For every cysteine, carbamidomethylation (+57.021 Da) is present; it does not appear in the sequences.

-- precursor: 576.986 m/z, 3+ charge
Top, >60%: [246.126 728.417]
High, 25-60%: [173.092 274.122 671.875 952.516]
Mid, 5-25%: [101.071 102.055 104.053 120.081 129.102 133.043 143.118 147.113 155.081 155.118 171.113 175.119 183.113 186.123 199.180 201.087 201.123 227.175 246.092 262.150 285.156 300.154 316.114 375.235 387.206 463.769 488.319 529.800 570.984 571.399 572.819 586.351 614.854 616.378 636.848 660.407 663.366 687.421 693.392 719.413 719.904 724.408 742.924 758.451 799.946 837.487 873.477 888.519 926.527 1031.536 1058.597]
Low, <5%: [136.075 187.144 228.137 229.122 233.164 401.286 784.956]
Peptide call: CILNGLGKDAAQIISR
Confidence: very strong
Formula: C73H129N23O23S
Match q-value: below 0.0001
Order taken from the database: G5-L6, G7-K8
Peak labels: 101.071 (Imm-Q), 133.043 (a1+), 143.118 (int GL-CO), 171.113 (int GL), 175.119 (y1+), 183.113 (int IS-H2O), 186.123 (int GK), 199.180 (int IL-CO), 201.123 (int IS), 227.175 (int IL), 246.126 (a2+), 262.150 (y2+), 274.122 (b2+), 285.156 (int LNG), 375.235 (y3+), 387.206 (b3+), 488.319 (y4+), 529.800 (y10++), 570.984 (p-H2O+++), 614.854 (y12++), 616.378 (y5+), 663.366 (y13-NH3++), 671.875 (y13++), 687.421 (y6+), 719.413 (y14-H2O++), 719.904 (y14-NH3++), 728.417 (y14++), 758.451 (y7+), 784.956 (y15++), 873.477 (y8+), 1058.597 (y10+)
Likely co-fragmented peptide: AEDLFM(ox)LGIK, charge 2, m/z 576.80; its peaks: 147.113 (y1+), 201.087 (b2+), 316.114 (b3+), 724.408 (y6+), 837.487 (y7+), 952.516 (y8+)

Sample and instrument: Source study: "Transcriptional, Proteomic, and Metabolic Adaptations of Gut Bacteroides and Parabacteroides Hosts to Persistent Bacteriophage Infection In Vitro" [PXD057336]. Enzymatic digestion was performed using trypsin. Run on Orbitrap Exploris 480, fragmented with HCD.